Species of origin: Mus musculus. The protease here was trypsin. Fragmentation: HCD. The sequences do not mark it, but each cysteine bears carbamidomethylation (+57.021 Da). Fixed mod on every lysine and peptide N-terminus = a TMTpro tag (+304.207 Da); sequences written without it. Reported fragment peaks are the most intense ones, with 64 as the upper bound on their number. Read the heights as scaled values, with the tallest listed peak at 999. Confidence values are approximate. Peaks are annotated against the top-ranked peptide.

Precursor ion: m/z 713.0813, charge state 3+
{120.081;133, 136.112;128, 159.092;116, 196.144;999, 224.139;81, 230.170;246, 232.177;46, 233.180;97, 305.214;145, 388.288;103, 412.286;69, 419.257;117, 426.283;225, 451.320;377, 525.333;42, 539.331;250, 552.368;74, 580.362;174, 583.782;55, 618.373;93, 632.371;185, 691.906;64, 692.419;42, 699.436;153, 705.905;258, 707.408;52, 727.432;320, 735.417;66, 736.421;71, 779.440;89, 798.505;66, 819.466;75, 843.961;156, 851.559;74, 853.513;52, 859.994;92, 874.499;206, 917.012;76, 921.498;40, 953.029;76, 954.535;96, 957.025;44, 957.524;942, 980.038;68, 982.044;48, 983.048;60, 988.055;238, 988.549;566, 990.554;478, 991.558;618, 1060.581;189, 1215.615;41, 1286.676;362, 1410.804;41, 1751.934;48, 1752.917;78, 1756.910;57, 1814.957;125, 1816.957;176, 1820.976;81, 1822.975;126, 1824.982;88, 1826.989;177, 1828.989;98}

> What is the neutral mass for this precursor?
The expression (m/z − 1.00728) × 3 evaluates to 2136.222 Da.

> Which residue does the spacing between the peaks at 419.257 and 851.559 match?
The difference is 432.302, which corresponds to lysine (K) with a TMTpro tag, residue mass 432.302.

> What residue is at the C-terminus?
The residue is lysine (K).

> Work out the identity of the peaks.
120.081 immonium F
159.092 immonium W
305.214 whole tag
419.257 b1
426.283 b2(2+)
451.320 y1
539.331 b4(2+)
580.362 y2
632.371 b5(2+)
705.905 b6(2+)
707.408 prec-NH3(3+)
727.432 y3
779.440 b7(2+)
843.961 b8(2+)
851.559 b2
859.994 y8(2+)
874.499 y4
1060.581 y5
1286.676 y7
1410.804 b6

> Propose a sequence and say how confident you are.
NKPEWFFEK, probability 0.99

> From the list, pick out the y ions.
y1, y2, y3, y4, y5, y7 and y8.